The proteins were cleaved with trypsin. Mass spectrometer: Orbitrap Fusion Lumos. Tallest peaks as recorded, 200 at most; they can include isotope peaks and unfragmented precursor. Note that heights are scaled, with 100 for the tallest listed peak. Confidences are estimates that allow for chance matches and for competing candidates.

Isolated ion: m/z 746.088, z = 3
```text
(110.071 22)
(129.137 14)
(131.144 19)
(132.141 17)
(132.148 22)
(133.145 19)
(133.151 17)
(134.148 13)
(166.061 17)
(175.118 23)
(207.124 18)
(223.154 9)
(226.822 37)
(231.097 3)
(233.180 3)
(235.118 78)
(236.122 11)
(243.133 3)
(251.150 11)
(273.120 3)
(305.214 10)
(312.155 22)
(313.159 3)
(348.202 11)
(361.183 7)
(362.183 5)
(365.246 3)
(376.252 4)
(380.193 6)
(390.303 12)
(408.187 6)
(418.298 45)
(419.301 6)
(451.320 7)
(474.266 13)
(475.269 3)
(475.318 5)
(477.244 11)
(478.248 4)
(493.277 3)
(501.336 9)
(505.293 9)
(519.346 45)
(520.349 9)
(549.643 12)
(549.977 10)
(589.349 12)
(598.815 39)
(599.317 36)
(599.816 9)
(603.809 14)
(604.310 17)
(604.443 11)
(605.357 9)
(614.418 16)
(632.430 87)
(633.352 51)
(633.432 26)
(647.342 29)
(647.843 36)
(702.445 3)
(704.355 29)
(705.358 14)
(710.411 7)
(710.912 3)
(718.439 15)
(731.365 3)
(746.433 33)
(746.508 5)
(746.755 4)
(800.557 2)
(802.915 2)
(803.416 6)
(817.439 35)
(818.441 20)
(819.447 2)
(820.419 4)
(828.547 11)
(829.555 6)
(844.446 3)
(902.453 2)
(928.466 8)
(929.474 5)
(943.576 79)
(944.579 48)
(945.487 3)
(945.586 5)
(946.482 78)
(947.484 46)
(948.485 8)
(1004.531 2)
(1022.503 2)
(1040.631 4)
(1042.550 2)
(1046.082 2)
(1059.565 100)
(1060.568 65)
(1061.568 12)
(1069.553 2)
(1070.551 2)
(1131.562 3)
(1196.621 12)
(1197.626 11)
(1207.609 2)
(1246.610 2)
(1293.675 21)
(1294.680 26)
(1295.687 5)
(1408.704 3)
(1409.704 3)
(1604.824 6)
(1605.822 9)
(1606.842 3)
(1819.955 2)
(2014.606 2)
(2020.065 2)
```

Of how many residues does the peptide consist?
Length: 17 residues.

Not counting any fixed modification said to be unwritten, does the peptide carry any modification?
Yes. Present: a TMTpro tag on the N-terminus.

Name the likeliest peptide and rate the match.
{"[+304.2071]-ITLPVDPHLEITEIADR": "99%"}

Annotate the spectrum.
110.071 -> imm H | 129.137 -> reporter | 131.144 -> reporter | 132.141 -> reporter | 132.148 -> reporter | 133.145 -> reporter | 133.151 -> reporter | 134.148 -> reporter | 175.118 -> y1 | 207.124 -> int. PH-CO | 223.154 -> int. HL-CO | 231.097 -> int. TE | 235.118 -> int. PH | 236.122 -> int. PH 13C | 243.133 -> int. LE | 251.150 -> int. HL | 273.120 -> y2-NH3 | 305.214 -> intact tag | 312.155 -> int. PVD | 313.159 -> int. PVD 13C | 348.202 -> int. PHL | 361.183 -> y3 | 362.183 -> int. HLE-H2O | 380.193 -> int. HLE | 390.303 -> a1 | 418.298 -> b1 | 419.301 -> b1 13C | 474.266 -> y4 | 475.269 -> y4 13C | 477.244 -> int. PHLE | 478.248 -> int. PHLE 13C | 493.277 -> int. HLEI | 501.336 -> b2-H2O | 519.346 -> b2 | 520.349 -> b2 13C | 589.349 -> b8++ | 598.815 -> y10++ | 599.317 -> y10++ 13C | 599.816 -> y10++ 13C2 | 614.418 -> b3-H2O | 632.430 -> b3 | 633.432 -> b3 13C | 647.342 -> y11++ | 647.843 -> y11++ 13C | 704.355 -> y6 | 705.358 -> y6 13C | 710.411 -> b10++ | 710.912 -> b10++ 13C | 800.557 -> a5 | 802.915 -> y14++ | 817.439 -> y7 | 818.441 -> y7 13C | 819.447 -> y7 13C2 | 828.547 -> b5 | 829.555 -> b5 13C | 928.466 -> y8-H2O | 929.474 -> y8-H2O 13C | 943.576 -> b6 | 944.579 -> b6 13C | 945.586 -> b6 13C2 | 946.482 -> y8 | 947.484 -> y8 13C | 948.485 -> y8 13C2 | 1040.631 -> b7 | 1059.565 -> y9 | 1060.568 -> y9 13C | 1061.568 -> y9 13C2 | 1196.621 -> y10 | 1197.626 -> y10 13C | 1293.675 -> y11 | 1294.680 -> y11 13C | 1295.687 -> y11 13C2 | 1408.704 -> y12 | 1409.704 -> y12 13C | 1604.824 -> y14 | 1605.822 -> y14 13C

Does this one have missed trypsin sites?
The peptide contains none.

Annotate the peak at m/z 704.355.
The signal at m/z 704.355 is annotated y6: the last 6 residues (TEIADR), charge 1+.